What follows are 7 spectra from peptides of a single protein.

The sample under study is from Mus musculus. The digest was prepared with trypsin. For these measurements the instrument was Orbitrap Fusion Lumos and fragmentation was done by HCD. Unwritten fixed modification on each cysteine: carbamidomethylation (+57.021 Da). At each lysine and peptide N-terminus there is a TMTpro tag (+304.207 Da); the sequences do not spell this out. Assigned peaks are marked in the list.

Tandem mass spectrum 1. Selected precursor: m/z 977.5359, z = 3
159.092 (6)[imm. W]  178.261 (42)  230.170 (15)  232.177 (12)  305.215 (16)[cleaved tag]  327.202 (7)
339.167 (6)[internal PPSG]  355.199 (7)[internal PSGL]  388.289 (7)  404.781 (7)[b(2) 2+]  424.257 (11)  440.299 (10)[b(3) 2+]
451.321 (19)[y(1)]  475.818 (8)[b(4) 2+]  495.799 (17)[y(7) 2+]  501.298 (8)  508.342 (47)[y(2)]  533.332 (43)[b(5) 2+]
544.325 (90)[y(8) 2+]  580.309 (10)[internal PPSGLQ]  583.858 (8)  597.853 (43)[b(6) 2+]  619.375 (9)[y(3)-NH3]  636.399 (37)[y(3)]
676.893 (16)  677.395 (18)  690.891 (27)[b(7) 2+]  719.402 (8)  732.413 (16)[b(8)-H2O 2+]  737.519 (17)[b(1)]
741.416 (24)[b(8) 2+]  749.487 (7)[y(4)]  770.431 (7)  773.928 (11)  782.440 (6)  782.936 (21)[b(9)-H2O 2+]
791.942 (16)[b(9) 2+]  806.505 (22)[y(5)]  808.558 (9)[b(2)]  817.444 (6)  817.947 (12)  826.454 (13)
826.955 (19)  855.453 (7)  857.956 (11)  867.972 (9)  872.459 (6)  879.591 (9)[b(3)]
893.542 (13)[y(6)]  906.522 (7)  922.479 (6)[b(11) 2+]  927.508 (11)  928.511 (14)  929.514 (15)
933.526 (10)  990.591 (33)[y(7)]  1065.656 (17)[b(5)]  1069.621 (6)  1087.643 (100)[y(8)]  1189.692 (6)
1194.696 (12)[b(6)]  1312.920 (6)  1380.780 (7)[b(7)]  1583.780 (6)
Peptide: KAAADEWTTCTPPSGLQGK
Est. probability: 0.99

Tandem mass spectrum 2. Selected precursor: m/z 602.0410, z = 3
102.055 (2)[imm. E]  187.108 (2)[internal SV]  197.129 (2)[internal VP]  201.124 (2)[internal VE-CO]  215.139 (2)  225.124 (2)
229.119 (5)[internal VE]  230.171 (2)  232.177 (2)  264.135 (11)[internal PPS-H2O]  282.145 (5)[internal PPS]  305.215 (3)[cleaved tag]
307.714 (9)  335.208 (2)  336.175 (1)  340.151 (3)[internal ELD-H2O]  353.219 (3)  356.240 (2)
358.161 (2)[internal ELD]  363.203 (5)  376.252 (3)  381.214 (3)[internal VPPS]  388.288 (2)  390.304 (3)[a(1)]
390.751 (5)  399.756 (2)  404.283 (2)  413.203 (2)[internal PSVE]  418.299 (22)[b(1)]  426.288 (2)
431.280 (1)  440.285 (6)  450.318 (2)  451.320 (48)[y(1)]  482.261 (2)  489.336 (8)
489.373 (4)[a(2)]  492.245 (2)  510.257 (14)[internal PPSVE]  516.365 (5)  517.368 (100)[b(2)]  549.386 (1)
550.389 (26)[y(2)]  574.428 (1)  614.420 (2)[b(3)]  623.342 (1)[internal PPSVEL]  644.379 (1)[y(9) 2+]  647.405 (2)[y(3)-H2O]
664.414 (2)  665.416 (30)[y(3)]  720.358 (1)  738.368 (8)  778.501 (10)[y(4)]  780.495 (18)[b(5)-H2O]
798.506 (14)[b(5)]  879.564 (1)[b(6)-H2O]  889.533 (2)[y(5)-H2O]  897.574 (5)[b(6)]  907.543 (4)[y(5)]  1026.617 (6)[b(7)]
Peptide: LVPPSVELDVK
Est. probability: 0.99

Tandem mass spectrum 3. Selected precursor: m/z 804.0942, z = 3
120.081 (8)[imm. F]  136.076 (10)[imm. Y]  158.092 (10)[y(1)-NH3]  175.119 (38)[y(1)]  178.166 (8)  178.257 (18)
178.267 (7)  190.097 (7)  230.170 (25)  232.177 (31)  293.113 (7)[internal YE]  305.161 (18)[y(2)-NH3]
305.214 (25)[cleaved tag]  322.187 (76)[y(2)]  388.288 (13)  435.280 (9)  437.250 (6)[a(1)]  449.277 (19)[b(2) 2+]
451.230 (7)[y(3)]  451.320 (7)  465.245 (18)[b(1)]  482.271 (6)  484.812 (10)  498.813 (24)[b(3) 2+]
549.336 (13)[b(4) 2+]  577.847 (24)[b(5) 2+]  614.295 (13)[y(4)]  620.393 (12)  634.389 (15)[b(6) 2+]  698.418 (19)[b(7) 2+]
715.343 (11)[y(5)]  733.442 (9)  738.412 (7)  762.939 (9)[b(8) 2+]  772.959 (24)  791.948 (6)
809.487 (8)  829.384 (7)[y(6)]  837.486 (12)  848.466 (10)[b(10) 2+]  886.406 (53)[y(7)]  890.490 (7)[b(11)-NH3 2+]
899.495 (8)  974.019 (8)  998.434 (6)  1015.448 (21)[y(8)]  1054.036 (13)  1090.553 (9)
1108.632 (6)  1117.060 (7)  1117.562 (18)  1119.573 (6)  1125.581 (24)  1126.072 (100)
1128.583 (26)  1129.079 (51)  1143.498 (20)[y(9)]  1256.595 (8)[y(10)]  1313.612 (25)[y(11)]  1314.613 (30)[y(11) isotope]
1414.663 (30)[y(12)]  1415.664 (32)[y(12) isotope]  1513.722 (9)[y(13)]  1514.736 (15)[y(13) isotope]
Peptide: CKVTGLQEGNTYEFR
Est. probability: 0.99

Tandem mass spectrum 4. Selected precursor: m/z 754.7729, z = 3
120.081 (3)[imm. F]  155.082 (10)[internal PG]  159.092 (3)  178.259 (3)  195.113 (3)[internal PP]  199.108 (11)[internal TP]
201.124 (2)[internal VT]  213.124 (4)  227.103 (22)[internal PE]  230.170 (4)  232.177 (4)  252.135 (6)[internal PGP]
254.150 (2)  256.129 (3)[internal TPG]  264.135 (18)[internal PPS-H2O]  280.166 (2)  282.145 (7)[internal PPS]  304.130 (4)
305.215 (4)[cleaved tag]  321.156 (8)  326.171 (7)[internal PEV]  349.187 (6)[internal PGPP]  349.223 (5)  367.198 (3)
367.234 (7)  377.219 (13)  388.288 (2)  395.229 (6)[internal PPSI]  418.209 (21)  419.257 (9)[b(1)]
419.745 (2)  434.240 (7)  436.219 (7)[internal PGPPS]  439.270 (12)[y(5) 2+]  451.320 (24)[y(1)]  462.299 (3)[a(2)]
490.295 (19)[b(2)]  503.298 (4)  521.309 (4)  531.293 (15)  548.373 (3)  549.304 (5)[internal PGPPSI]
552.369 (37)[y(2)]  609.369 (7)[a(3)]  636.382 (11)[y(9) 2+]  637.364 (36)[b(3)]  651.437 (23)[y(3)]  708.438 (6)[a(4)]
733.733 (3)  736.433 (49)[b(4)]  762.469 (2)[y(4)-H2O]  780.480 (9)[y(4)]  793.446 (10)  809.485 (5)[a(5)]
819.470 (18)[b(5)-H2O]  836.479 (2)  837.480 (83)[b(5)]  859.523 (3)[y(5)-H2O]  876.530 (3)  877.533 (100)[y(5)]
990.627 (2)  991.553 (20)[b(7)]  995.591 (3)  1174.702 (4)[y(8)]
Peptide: NAFVTPGPPSIPEVTK
Est. probability: 0.99

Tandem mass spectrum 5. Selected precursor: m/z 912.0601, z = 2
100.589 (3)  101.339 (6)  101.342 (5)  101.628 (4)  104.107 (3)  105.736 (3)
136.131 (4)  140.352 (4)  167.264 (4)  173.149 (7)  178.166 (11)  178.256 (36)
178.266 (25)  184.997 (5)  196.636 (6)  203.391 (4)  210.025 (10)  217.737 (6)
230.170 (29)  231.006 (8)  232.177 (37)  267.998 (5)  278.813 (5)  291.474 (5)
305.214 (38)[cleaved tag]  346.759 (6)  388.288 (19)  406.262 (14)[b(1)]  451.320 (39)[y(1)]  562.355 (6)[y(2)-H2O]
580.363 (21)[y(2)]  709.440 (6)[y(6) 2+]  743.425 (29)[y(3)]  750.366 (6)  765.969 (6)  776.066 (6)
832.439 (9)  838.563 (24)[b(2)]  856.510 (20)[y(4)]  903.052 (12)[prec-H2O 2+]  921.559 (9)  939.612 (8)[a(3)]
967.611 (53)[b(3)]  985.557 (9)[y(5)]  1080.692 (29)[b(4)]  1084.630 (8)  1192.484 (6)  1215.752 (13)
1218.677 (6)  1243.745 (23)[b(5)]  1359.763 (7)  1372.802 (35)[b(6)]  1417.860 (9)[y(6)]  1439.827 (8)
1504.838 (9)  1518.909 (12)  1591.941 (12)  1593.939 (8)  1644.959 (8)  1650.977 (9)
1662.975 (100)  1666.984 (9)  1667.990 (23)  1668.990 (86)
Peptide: TKELYEK
Est. probability: 0.99

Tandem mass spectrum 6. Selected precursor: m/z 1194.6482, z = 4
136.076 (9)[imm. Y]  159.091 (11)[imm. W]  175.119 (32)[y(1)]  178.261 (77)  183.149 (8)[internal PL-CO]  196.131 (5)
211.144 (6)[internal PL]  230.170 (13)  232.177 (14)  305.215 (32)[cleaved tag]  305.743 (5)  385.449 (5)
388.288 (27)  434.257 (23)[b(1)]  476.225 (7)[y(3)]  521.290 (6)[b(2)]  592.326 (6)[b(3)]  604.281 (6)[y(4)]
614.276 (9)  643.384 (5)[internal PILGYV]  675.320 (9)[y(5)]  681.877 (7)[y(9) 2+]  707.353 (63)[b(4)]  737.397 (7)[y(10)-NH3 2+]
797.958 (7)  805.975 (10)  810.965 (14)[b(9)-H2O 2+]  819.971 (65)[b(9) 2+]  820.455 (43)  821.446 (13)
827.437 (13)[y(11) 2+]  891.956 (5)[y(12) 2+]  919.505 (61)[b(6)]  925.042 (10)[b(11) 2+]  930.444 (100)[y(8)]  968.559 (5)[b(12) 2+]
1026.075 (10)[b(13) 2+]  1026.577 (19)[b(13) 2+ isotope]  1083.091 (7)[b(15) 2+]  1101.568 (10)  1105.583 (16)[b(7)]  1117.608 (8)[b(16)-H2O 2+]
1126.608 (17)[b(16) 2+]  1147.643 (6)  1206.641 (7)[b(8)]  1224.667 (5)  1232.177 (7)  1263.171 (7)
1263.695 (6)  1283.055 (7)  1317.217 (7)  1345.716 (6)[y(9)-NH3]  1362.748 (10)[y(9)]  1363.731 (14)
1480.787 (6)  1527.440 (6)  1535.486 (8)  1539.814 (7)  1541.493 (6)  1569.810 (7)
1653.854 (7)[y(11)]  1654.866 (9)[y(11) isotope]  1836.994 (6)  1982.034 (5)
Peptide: ESADLVWTKPLSDGGSPILGYVVEYQKPGTAQWDR
Est. probability: 0.99

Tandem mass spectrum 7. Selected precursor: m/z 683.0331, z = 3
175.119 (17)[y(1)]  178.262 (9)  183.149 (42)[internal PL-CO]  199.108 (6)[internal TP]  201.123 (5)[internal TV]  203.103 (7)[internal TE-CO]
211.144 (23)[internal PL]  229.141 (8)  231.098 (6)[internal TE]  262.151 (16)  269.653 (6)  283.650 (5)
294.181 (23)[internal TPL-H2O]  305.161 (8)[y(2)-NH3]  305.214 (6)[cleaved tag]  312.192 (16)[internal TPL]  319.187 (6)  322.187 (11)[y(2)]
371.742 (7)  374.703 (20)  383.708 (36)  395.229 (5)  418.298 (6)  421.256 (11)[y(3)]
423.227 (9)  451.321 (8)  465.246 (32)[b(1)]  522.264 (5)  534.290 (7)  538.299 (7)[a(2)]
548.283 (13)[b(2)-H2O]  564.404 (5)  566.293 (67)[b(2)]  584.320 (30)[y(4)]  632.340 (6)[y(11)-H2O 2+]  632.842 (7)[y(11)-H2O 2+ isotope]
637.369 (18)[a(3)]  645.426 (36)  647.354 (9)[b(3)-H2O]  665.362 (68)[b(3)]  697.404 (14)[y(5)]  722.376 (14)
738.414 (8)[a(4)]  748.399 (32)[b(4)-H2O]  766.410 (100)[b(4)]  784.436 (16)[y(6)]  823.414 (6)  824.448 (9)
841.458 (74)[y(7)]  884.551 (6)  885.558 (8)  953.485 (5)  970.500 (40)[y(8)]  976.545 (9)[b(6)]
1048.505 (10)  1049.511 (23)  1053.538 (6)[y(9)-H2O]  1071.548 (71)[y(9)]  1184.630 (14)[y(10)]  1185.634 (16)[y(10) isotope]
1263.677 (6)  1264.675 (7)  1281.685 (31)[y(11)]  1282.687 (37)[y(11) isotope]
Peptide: CTVTPLTEGSLYVFR
Est. probability: 0.99

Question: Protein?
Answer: Titin (Ttn, A2ASS6).